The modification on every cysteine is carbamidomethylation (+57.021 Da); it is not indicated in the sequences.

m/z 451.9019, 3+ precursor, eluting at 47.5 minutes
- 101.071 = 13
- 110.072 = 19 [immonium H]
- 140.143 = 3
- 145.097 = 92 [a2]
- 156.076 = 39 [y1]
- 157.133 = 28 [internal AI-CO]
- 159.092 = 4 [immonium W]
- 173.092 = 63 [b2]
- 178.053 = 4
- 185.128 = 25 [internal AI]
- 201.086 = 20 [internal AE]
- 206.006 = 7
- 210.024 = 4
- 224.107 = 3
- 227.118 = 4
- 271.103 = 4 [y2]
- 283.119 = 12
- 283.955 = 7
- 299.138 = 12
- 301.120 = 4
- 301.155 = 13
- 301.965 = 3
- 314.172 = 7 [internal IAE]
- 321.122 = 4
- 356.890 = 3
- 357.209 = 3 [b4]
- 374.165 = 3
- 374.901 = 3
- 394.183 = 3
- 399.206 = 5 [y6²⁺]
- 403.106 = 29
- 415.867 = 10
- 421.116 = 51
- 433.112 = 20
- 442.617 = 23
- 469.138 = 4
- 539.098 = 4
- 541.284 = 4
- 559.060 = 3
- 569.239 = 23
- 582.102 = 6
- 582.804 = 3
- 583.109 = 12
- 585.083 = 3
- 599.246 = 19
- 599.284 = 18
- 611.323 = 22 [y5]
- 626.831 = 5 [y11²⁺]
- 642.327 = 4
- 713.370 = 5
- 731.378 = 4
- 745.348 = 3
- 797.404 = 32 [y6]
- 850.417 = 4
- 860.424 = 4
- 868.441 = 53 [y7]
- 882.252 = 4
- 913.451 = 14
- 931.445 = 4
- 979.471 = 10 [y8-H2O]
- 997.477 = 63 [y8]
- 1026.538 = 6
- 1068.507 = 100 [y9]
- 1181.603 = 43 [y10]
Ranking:
* TAIAEAWARLDH 0.99
Modified residues: none | Formula: C60H92N18O18 | Error: +0.1 ppm | Share of listed intensity explained: 62% | Cleavages seen: 9 of 11 | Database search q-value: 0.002 | Order not fixed by the main ion series: A8-L10

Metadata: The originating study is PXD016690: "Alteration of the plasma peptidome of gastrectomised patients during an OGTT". The sample analysed here came from Homo sapiens. No protease step here; the peptides were measured undigested. Data acquired on Q Exactive.